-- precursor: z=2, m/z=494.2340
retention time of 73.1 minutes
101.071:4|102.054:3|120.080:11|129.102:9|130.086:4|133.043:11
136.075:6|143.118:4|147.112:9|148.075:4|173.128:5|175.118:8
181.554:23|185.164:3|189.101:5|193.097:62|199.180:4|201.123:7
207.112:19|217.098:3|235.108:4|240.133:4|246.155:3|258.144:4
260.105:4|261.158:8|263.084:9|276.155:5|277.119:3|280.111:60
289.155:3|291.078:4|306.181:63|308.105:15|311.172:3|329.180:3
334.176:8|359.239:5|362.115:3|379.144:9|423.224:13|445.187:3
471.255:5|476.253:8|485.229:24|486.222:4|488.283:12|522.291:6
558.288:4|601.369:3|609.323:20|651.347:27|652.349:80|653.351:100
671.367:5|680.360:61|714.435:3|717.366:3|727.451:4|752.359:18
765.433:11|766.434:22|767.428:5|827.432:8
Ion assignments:
147.112	y1
276.155	y2
423.224	y3
522.291	y4
609.323	y5
680.360	y6
827.432	y7
308.105	b2
379.144	b3
129.102	y1-H2O
130.086	y1-NH3
258.144	y2-H2O
133.043	a1
280.111	a2
485.229	p-H2O++
334.176	internal SVF
102.054	imm(E)
120.080	imm(F)
Proposed sequence: C[Carbamidomethyl]FASVFEK [99%]
Modified residues: carbamidomethylation on C1 | Chemical formula: C45H66N10O13S | Calculated monoisotopic mass: 986.4532 Da | Error: +0.3 ppm | Share of listed intensity explained: 32% | Source protein: Actin-related protein 2/3 complex subunit 2 (Arpc2, Q9CVB6) | Protein positions: 120-127 | Cleavage: one end was not made by the enzyme | Residues the ladder does not order: none

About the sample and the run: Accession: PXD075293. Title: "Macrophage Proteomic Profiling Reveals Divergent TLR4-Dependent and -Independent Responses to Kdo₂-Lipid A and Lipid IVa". The sample derives from Mus musculus. Experimental condition: strain: immortalized bone-marrow-derived macrophages (iBMDM); material: cells; genotype: wild type; treatment: Pam3CSK4 priming then transfected Kdo2-lipid A (double stimulation); time: 6 h priming then 24 h transfection. Peptides were produced with trypsin as the protease. Recorded with HCD fragmentation (instrument: LTQ Orbitrap Elite).